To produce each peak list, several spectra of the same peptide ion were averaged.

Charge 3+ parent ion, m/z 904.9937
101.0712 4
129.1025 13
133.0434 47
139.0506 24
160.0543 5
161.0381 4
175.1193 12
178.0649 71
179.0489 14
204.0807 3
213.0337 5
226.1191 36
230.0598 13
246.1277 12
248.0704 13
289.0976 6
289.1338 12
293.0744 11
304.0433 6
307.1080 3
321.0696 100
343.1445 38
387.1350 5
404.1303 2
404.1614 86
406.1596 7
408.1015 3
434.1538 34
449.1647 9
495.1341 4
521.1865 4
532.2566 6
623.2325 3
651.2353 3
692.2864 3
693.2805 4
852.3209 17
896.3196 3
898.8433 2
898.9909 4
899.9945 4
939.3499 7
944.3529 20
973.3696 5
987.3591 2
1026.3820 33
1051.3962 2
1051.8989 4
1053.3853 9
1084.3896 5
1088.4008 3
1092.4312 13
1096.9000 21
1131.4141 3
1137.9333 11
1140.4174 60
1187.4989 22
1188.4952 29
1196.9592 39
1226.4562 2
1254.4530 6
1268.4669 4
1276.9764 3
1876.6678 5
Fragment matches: 179.0489 (y1 +C[+57.0215]), 307.1080 (y2 +Q), 404.1614 (y3 +P), 532.2566 (y4 +K), 692.2864 (y5 +C[+57.0215]), 852.3209 (y6 +C[+57.0215]), 939.3499 (y7 +S), 1026.3820 (y8 +S), 973.3696 (y15++), 1053.3853 (y16++ +C[+57.0215]), 1096.9000 (y17++ +S), 1140.4174 (y18++ +S), 1196.9592 (y19++ +I), 1276.9764 (y20++ +C[+57.0215]), 321.0696 (b2 +C[+57.0215]C[+57.0215]), 434.1538 (b3 +I), 521.1865 (b4 +S), 1084.3896 (b8), 1268.4669 (b10 +PS), 161.0381 (y1-H2O), 289.0976 (y2-H2O), 387.1350 (y3-NH3), 1131.4141 (y18-H2O++), 133.0434 (a1), 293.0744 (a2), 406.1596 (a3), 898.9909 (prec-H2O+++), 226.1191 (internal PQ), 230.0598 (internal SC[+57.0215]-H2O), 248.0704 (internal SC[+57.0215]), 289.1338 (internal C[+57.0215]K), 408.1015 (internal SC[+57.0215]C[+57.0215]), 449.1647 (internal C[+57.0215]C[+57.0215]K), 495.1341 (internal SSC[+57.0215]C[+57.0215]), 101.0712 (imm Q)
Candidates, best first: {"C[+57.0215]C[+57.0215]ISSC[+57.0215]C[+57.0215]RPSC[+57.0215]C[+57.0215]VSSC[+57.0215]C[+57.0215]KPQC[+57.0215]": "near certain"}
Theoretical neutral mass: 2711.9592 Da
Matched intensity: 66%
Bonds covered: 16 of 20
Order taken from the database: C7-R8, P9-S10, C11-V13

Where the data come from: The sample originates from Homo sapiens. Dissociation method: HCD.